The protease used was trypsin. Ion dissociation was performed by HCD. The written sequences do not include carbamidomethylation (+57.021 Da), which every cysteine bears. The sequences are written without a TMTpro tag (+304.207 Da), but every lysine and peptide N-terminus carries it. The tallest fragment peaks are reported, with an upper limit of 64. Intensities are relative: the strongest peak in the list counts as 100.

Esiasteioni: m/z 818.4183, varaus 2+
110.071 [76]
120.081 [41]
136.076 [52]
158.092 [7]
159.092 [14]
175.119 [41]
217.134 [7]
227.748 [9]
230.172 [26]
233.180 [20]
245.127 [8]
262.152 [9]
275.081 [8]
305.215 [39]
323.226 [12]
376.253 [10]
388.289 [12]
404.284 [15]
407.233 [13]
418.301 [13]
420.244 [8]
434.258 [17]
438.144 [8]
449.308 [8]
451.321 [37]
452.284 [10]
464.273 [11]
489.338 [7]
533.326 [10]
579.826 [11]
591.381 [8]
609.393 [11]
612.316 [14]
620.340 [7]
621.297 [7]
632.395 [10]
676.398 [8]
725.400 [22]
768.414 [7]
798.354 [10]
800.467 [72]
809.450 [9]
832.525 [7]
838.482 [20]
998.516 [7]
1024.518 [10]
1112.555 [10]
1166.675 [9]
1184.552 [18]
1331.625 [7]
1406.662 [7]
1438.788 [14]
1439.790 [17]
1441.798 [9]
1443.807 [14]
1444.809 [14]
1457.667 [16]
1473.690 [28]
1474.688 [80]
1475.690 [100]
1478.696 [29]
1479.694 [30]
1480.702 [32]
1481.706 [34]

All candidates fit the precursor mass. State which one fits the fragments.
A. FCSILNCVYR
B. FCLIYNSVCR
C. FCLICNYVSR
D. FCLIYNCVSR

Result: C, FCLICNYVSR.

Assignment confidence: 0.99
Marked peaks:
175.12,y1
262.15,y2
798.35,y6
1024.52,y8
1184.55,y9
452.28,b1
612.32,b2
725.40,b3
838.48,b4
998.52,b5
1112.56,b6
158.09,y1-NH3
245.13,y2-NH3
621.30,y5-NH3
438.14,int CNY
120.08,F immonium
136.08,Y immonium
305.22,intact tag